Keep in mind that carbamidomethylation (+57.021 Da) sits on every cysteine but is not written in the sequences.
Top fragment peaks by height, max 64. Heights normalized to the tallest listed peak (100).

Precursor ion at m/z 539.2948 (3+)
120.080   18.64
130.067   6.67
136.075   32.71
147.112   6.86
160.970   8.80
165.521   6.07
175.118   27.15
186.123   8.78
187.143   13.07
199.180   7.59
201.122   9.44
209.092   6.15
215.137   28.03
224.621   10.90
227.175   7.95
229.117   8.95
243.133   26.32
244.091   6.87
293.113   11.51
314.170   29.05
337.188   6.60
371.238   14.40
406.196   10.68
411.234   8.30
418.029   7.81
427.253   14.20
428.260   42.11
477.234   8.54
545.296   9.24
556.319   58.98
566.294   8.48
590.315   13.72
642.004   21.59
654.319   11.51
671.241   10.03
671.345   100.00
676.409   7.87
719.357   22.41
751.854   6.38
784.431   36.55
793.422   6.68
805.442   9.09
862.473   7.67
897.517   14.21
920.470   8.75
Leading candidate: LEALYELIDQGPVR 99%
Modifications: none
Formula: C73H118N18O23
Calculated monoisotopic mass: 1614.8617 Da
Share of listed intensity explained: 75%
Bonds covered: 11 of 13
Precursor neutral mass: 1614.863 Da
Order not fixed by the main ion series: L1-E2, P12-V13
Peak annotations: y1 (175.118), y3 (371.238), y3++ (186.123), y4 (428.260), y5 (556.319), y6 (671.345), y7 (784.431), y8 (897.517), b2 (243.133), b3 (314.170), b4 (427.253), b5 (590.315), b6 (719.357), y4-NH3 (411.234), y6-NH3 (654.319), a2 (215.137), int LI-CO (199.180), int ID-CO (201.122), int LI (227.175), int ID (229.117), int DQ (244.091), int YE (293.113), int LYE (406.196), int EALY (477.234), imm. Y (136.075)

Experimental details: Source species: Canis lupus lupus. Conditions of this sample: material: periodontal ligament stem cells. Proteolysis was carried out with trypsin. Measurements were performed with Q Exactive as the instrument.